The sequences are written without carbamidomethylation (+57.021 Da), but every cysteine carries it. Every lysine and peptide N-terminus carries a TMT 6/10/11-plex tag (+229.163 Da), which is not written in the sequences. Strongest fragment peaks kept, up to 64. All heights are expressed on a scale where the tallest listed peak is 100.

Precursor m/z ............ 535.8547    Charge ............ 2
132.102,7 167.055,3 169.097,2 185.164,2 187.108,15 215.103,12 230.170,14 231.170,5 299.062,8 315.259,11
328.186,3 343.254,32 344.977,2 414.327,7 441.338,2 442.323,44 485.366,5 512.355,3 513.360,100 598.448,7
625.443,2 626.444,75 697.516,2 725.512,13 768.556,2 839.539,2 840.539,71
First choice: LVAIVDVI [0.99]
Calculated mass: 1069.6950 Da; Precursor error: -0.1 ppm; Share of listed intensity explained: 94%; Backbone bonds with an ion: 7 of 7; Species: Homo sapiens; Cleavage: one end was not made by the enzyme; Order taken from the database: none
Peak identities:
mz,ion
132.102,y1+
187.108,int. VD-CO
215.103,int. VD
230.170,whole tag
231.170,y2+
315.259,a1+
328.186,y3-H2O+
343.254,b1+
414.327,a2+
442.323,b2+
485.366,a3+
513.360,b3+
598.448,a4+
626.444,b4+
697.516,a5+
725.512,b5+
840.539,b6+

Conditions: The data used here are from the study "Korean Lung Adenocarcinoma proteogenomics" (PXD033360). The sample was obtained from Homo sapiens. Sample conditions: material: lung tissue; clinical group: never-smoker lung adenocarcinoma without EGFR or ALK alteration; extract: tryptic peptides, high-pH reversed-phase fraction, global proteome; fraction: 14. Protease for the digest: trypsin. Fragmentation by HCD; spectra measured on Q Exactive.